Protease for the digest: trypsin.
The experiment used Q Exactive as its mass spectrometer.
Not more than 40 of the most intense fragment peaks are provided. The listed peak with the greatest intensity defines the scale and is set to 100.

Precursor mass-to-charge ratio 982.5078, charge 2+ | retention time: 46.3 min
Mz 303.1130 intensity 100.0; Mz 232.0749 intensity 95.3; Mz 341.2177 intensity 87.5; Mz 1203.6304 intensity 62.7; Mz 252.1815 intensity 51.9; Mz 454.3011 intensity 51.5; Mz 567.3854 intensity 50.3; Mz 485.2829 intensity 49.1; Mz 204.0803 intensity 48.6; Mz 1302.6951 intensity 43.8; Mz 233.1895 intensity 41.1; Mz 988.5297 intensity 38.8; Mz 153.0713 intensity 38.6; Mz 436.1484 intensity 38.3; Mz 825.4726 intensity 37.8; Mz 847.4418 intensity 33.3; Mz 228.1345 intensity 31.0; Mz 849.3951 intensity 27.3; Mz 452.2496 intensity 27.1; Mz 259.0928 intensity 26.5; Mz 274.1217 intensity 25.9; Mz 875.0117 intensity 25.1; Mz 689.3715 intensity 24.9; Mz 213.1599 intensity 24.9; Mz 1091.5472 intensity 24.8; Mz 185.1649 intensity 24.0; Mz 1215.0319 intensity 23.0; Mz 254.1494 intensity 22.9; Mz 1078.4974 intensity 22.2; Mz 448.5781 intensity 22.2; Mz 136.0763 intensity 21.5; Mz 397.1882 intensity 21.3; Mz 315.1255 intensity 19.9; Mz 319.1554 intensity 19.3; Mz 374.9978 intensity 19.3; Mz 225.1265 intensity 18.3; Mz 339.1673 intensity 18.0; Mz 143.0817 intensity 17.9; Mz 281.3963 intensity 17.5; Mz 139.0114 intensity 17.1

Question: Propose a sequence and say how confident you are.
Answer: LVQLLEEYSQVLIC[Carbamidomethyl]AAD
Certainty: firm

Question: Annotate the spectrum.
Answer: 436.1484: y4, 213.1599: b2 +LV, 341.2177: b3 +Q, 454.3011: b4 +L, 567.3854: b5 +L, 825.4726: b7 +EE, 988.5297: b8 +Y, 1203.6304: b10 +SQ, 1302.6951: b11 +V, 185.1649: a2, 303.1130: int(C[Carbamidomethyl]AA), 136.0763: immonium Y

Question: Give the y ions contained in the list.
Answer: y4.

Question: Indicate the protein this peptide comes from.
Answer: 60S acidic ribosomal protein P0 (LOC112284913, A9RZU5, Physcomitrium patens), residues 18 to 34.

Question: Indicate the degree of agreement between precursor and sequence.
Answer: The m/z should be 982.5059 in theory, so the error is +1.9 ppm.

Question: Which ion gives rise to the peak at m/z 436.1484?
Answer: m/z 436.1484 is labelled y4, which refers to the last 4 residues (CAAD), charge 1+.